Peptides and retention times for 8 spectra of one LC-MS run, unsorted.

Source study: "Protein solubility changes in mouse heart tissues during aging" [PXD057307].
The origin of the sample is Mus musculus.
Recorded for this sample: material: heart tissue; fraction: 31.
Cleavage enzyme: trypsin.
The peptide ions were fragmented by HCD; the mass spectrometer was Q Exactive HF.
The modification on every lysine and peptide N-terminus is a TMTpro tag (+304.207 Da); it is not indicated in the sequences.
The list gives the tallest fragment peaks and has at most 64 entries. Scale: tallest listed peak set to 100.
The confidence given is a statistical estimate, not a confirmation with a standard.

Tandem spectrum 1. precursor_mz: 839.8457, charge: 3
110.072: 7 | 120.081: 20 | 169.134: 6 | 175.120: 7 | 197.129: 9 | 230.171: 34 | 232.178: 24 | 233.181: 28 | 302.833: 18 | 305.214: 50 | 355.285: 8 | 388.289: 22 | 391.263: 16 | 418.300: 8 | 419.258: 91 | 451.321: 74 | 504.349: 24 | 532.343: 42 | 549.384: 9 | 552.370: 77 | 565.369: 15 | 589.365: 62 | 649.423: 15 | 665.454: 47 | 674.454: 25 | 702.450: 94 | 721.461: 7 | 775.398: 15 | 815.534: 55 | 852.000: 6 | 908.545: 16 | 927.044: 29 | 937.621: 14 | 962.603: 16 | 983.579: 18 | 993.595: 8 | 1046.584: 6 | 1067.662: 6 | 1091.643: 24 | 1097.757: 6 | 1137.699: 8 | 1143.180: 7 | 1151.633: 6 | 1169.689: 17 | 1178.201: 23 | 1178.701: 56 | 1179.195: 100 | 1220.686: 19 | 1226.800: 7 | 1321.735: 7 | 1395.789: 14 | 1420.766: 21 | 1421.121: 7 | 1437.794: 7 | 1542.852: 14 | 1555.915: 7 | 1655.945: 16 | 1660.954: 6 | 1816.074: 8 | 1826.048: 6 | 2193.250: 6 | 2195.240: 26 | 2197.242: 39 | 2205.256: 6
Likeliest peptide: NIGILFEEAEKLTK, 0.99
Identified fragments: 120.081 (Imm-F) | 305.214 (cleaved tag) | 391.263 (a1) | 419.258 (b1) | 451.321 (y1) | 504.349 (a2) | 532.343 (b2) | 549.384 (y4++) | 552.370 (y2) | 589.365 (b3) | 649.423 (y6++) | 665.454 (y3) | 674.454 (a4) | 702.450 (b4) | 815.534 (b5) | 852.000 (y9++) | 908.545 (y10++) | 927.044 (b11++) | 962.603 (b6) | 983.579 (b12++) | 993.595 (y12++) | 1091.643 (b7) | 1097.757 (y4) | 1220.686 (b8) | 1226.800 (y5) | 1420.766 (b10) | 1555.915 (y8) | 1816.074 (y10)
Eluted at 87.4 min

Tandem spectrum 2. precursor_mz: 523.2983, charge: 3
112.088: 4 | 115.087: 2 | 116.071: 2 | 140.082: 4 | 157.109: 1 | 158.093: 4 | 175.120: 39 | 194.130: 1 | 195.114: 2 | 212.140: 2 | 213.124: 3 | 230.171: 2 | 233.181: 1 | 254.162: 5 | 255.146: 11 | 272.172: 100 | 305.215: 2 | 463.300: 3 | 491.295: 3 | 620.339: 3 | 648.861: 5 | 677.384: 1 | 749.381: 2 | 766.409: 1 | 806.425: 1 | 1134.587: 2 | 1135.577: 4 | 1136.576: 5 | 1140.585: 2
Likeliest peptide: WEEKDPR, 0.95
Identified fragments: 112.088 (Imm-R-NH3) | 157.109 (y1-H2O) | 158.093 (y1-NH3) | 175.120 (y1) | 254.162 (y2-H2O) | 255.146 (y2-NH3) | 272.172 (y2) | 305.215 (cleaved tag) | 463.300 (a1) | 491.295 (b1) | 620.339 (b2) | 648.861 (b5++) | 677.384 (EKD internal) | 749.381 (b3) | 806.425 (EEKD internal)
Eluted at 15.6 min

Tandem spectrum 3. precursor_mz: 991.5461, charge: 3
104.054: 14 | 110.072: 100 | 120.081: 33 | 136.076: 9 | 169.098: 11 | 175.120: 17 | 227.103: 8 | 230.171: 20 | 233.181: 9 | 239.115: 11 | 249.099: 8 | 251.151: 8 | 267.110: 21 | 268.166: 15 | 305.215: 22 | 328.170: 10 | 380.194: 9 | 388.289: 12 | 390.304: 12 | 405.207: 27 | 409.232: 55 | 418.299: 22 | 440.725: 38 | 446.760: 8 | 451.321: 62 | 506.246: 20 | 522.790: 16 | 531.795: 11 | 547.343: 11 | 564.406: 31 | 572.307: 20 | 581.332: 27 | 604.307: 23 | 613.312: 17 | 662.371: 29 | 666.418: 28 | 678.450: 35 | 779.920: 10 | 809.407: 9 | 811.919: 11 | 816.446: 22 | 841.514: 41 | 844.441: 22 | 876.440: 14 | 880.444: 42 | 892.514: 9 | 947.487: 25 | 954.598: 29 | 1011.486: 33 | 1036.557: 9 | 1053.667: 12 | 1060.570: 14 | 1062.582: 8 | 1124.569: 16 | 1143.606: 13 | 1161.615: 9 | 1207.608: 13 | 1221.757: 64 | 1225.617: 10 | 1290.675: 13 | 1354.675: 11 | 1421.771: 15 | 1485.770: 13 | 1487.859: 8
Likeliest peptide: IEDM(ox)AMLTFLHEPAVLYNLK, 0.99
Identified fragments: 104.054 (Imm-M) | 110.072 (Imm-H) | 120.081 (Imm-F) | 136.076 (Imm-Y) | 169.098 (PA internal) | 227.103 (EP internal) | 239.115 (HE-CO internal) | 249.099 (HE-H2O internal) | 251.151 (LH internal) | 267.110 (HE internal) | 268.166 (PAV internal) | 305.215 (cleaved tag) | 380.194 (LHE internal) | 390.304 (a1) | 418.299 (b1) | 451.321 (y1) | 547.343 (b2) | 564.406 (y2) | 662.371 (b3) | 678.450 (y3) | 809.407 (b4) | 811.919 (b11++) | 816.446 (b5-CH4SO) | 841.514 (y4) | 876.440 (b12++) | 880.444 (b5) | 947.487 (b6-CH4SO) | 954.598 (y5) | 1011.486 (b6) | 1053.667 (y6) | 1060.570 (b7-CH4SO) | 1124.569 (b7) | 1161.615 (b8-CH4SO) | 1207.608 (b8-H2O) | 1221.757 (y8) | 1225.617 (b8) | 1354.675 (b9-H2O) | 1421.771 (b10-CH4SO) | 1485.770 (b10) | 1487.859 (y10)
Eluted at 93.5 min

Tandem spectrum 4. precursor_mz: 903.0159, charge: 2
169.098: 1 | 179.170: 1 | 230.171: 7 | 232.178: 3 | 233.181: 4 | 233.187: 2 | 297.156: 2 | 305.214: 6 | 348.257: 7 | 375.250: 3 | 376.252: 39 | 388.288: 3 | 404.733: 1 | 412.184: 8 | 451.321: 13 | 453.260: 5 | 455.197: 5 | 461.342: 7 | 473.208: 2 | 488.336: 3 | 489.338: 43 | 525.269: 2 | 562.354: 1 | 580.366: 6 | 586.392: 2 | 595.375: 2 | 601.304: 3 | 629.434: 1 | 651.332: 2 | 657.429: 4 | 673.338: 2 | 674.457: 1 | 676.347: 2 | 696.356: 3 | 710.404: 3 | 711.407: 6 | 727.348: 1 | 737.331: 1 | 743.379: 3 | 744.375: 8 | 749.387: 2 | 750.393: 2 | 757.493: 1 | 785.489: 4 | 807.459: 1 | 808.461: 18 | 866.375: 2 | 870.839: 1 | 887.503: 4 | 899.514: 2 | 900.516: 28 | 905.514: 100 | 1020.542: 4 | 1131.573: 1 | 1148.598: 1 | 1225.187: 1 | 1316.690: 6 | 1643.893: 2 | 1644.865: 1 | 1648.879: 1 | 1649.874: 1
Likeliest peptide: ALPAQDPPMEK, 0.99
Identified fragments: 169.098 (PA internal) | 297.156 (PAQ internal) | 305.214 (cleaved tag) | 348.257 (a1) | 376.252 (b1) | 412.184 (PAQD internal) | 451.321 (y1) | 453.260 (y5++) | 455.197 (PPME internal) | 461.342 (a2) | 489.338 (b2) | 562.354 (y2-H2O) | 580.366 (y2) | 586.392 (b3) | 629.434 (a4) | 657.429 (b4) | 711.407 (y3) | 757.493 (a5) | 785.489 (b5) | 808.461 (y4) | 887.503 (y5-H2O) | 900.516 (b6) | 905.514 (y5) | 1020.542 (y6) | 1131.573 (y7-NH3) | 1148.598 (y7) | 1316.690 (y9)
Eluted at 35.1 min

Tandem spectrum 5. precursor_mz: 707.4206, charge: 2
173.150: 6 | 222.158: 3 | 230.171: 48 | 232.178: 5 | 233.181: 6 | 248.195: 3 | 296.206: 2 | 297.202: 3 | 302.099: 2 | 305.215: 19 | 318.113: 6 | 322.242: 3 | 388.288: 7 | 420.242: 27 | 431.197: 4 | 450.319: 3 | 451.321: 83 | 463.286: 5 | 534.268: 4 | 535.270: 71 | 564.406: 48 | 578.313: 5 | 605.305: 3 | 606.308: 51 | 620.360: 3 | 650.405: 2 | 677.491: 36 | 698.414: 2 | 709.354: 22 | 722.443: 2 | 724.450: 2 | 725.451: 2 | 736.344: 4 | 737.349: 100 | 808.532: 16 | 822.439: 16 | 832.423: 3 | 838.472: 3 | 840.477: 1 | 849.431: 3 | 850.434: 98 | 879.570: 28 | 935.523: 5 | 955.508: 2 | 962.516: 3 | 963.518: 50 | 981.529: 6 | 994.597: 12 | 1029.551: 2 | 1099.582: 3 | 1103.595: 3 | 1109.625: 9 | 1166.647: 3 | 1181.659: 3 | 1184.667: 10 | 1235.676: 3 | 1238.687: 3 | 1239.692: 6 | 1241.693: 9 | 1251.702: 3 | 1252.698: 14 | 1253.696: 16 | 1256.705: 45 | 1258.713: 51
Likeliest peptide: DDAMLLK, 0.99
Identified fragments: 305.215 (cleaved tag) | 318.113 (DAM internal) | 420.242 (b1) | 431.197 (DAML internal) | 451.321 (y1) | 535.270 (b2) | 564.406 (y2) | 578.313 (a3) | 606.308 (b3) | 677.491 (y3) | 698.414 (precursor-H2O++) | 709.354 (a4) | 737.349 (b4) | 808.532 (y4) | 822.439 (a5) | 832.423 (b5-H2O) | 850.434 (b5) | 879.570 (y5) | 935.523 (a6) | 963.518 (b6) | 994.597 (y6)
Eluted at 41.1 min

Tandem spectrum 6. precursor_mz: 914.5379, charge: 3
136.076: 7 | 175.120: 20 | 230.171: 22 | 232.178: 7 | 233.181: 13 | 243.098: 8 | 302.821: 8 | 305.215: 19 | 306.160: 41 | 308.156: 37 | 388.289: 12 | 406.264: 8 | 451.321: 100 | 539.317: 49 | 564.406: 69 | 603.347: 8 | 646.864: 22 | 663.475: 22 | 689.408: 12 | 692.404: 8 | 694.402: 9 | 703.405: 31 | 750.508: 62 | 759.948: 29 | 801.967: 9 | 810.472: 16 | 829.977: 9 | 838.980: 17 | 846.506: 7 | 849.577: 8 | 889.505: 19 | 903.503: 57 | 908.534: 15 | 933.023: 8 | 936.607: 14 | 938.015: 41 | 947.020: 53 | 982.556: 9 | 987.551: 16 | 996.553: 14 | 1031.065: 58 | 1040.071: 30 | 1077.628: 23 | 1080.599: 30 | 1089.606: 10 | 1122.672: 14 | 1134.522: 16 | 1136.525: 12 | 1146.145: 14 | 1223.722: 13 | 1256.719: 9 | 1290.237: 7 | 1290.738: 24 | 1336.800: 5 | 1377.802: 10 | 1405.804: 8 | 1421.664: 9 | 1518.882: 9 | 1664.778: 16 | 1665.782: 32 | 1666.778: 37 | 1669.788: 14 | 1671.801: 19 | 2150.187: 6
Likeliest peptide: STTLRVDQSILTGESVSVIK, 0.98
Identified fragments: 305.215 (cleaved tag) | 451.321 (y1) | 539.317 (b7++) | 564.406 (y2) | 603.347 (b8++) | 646.864 (b9++) | 663.475 (y3) | 694.402 (b10-H2O++) | 703.405 (b10++) | 750.508 (y4) | 759.948 (b11++) | 810.472 (b12++) | 829.977 (b13-H2O++) | 838.980 (b13++) | 846.506 (b5-NH3) | 849.577 (y5) | 903.503 (b14++) | 908.534 (precursor-H2O+++) | 936.607 (y6) | 938.015 (b15-H2O++) | 947.020 (b15++) | 987.551 (b16-H2O++) | 996.553 (b16++) | 1031.065 (b17-H2O++) | 1040.071 (b17++) | 1077.628 (b7) | 1080.599 (b18-H2O++) | 1089.606 (b18++) | 1122.672 (y8) | 1146.145 (b19++) | 1223.722 (y9) | 1336.800 (y10) | 1377.802 (a10) | 1405.804 (b10) | 1518.882 (b11)
Eluted at 61.1 min

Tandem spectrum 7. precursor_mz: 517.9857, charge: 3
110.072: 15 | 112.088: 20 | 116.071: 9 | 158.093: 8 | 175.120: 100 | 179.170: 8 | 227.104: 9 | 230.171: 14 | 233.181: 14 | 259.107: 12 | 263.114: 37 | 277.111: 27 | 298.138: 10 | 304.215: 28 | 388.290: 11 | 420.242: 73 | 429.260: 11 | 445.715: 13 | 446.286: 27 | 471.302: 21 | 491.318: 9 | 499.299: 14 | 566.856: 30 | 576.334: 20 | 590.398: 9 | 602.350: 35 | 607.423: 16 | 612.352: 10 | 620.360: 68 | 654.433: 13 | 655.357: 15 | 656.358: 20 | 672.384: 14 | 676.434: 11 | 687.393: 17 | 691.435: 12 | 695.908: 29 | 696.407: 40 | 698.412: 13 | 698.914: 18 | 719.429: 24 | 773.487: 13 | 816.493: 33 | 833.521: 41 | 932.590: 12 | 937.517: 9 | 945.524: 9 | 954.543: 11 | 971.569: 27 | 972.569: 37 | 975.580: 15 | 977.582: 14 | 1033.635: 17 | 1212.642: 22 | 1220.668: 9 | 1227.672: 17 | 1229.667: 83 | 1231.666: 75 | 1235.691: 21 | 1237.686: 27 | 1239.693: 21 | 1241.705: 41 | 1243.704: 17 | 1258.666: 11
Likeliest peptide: DVTVPEKR, 0.99
Identified fragments: 112.088 (Imm-R-NH3) | 158.093 (y1-NH3) | 175.120 (y1) | 304.215 (y2++) | 420.242 (b1) | 491.318 (a2) | 566.856 (y7++) | 590.398 (y2-NH3) | 602.350 (b3-H2O) | 607.423 (y2) | 620.360 (b3) | 691.435 (a4) | 719.429 (b4) | 833.521 (y4) | 932.590 (y5) | 945.524 (b6) | 1033.635 (y6)
Eluted at 15.8 min

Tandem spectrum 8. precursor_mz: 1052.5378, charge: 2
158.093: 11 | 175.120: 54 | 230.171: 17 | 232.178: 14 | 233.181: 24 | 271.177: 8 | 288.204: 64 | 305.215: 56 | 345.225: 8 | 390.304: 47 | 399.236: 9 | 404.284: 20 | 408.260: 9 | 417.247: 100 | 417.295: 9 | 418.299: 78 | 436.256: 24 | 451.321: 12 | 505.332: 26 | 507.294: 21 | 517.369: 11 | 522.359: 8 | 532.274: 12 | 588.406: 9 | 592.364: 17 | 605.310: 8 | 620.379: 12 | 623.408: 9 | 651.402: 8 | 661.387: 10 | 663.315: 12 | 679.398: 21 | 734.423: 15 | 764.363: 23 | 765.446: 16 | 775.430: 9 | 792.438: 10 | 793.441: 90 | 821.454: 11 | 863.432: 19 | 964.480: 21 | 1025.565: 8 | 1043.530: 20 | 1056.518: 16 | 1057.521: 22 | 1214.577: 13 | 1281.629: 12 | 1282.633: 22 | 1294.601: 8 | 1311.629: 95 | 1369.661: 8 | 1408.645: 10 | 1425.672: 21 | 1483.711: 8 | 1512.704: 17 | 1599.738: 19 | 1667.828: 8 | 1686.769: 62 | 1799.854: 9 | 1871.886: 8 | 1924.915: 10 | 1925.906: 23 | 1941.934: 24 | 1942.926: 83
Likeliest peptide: ISSSNPYSTVTMDELR, 0.99
Identified fragments: 158.093 (y1-NH3) | 175.120 (y1) | 271.177 (y2-NH3) | 288.204 (y2) | 305.215 (cleaved tag) | 390.304 (a1) | 399.236 (y3-H2O) | 417.247 (y3) | 418.299 (b1) | 505.332 (b2) | 532.274 (y4) | 592.364 (b3) | 651.402 (a4) | 661.387 (b4-H2O) | 663.315 (y5) | 679.398 (b4) | 764.363 (y6) | 765.446 (a5) | 775.430 (b5-H2O) | 793.441 (b5) | 863.432 (y7) | 964.480 (y8) | 1043.530 (precursor-H2O++) | 1214.577 (y10) | 1294.601 (y11-NH3) | 1311.629 (y11) | 1408.645 (y12-NH3) | 1425.672 (y12) | 1512.704 (y13) | 1599.738 (y14) | 1686.769 (y15) | 1799.854 (b14-NH3)
Eluted at 48.5 min